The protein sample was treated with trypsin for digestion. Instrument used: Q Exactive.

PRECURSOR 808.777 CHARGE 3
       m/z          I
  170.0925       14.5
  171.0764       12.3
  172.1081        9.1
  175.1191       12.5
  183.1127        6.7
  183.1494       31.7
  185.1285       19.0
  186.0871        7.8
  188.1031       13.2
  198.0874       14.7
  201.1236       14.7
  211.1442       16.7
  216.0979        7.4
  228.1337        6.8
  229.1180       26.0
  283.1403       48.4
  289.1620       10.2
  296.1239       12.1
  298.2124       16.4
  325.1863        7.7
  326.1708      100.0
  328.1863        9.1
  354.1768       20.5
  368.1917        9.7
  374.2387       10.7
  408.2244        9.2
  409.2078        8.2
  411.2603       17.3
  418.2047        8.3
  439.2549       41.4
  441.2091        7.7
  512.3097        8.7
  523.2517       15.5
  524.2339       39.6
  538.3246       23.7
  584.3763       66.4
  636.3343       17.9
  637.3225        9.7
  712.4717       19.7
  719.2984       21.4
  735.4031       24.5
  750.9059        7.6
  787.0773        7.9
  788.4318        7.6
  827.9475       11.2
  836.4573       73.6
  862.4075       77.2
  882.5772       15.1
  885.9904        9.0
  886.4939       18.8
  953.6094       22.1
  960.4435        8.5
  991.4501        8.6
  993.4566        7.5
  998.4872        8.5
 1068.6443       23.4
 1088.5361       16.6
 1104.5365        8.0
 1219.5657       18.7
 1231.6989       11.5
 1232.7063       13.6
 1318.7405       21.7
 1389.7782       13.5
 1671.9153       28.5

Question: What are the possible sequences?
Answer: {"QSPIDIVPGQASYDAGLKPLNLK": "99%"}

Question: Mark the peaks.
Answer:
y3: 374.2387
y5: 584.3763
y6: 712.4717
y8: 882.5772
y9: 953.6094
y10: 1068.6443
y11: 1231.6989
y12: 1318.7405
y13: 1389.7782
y16: 1671.9153
y16^2+: 836.4573
y17^2+: 885.9904
b2: 216.0979
y14-17^2+: 750.9059
y16-17^2+: 827.9475
b2-18: 198.0874
b3-17: 296.1239
b4-18: 408.2244
b4-17: 409.2078
b5-18: 523.2517
b5-17: 524.2339
b6-18: 636.3343
b6-17: 637.3225
b7-18: 735.4031
a2: 188.1031
int. PI-28: 183.1494
int. GQ: 186.0871
int. ID-28: 201.1236
int. PI: 211.1442
int. LN: 228.1337
int. ID: 229.1180
int. PGQ: 283.1403
int. PLN: 325.1863
int. PID: 326.1708
int. DIV: 328.1863
int. PGQA: 354.1768
int. PIDI: 439.2549
int. PGQAS: 441.2091
int. PIDIV: 538.3246
y17^2+ isotope: 886.4939
y11 isotope: 1232.7063
Probable second peptide in the scan: AILVDLEPGTMDSVR/2 at m/z 808.42, with y1 175.1191, b2 185.1285, b3 298.2124, b5 512.3097, y8 862.4075, y9 991.4501, y10 1104.5365, y11 1219.5657